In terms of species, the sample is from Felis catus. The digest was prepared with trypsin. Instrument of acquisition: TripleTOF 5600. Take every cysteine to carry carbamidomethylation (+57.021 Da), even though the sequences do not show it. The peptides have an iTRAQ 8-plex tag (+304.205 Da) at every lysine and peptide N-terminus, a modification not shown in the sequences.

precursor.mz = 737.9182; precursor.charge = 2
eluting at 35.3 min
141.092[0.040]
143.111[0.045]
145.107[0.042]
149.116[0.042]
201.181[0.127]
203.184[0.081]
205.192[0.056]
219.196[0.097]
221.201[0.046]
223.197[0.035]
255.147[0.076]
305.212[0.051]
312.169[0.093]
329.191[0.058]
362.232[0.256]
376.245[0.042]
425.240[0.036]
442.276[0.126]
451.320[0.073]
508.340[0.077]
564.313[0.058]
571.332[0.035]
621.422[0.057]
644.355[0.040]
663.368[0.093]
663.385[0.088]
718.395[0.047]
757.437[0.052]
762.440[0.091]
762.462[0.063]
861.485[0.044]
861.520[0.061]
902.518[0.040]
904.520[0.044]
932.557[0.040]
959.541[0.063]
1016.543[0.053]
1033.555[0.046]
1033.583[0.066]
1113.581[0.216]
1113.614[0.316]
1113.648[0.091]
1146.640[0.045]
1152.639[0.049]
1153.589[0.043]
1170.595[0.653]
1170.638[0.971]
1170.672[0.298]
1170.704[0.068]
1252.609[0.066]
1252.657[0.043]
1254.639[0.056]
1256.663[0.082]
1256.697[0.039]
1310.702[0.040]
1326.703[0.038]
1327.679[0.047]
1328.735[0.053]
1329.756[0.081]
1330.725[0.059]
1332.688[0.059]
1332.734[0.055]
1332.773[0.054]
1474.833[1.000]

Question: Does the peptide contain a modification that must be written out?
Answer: None to report.

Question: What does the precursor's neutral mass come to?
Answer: M = (m/z − 1.00728) × 2 = 1473.822 Da.

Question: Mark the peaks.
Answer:
  255.147 y2-NH3
  305.212 cleaved tag
  312.169 y3-NH3
  329.191 y3
  362.232 b1
  442.276 y4
  644.355 b5
  718.395 y6
  757.437 b6
  902.518 y8
  904.520 b7
  959.541 y9
  1016.543 y10
  1033.555 b8
  1113.614 y11
  1146.640 b9
  1474.833 p

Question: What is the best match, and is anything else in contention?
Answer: GPGGAIFELGPR
P(correct): 0.99
Runners-up: n/a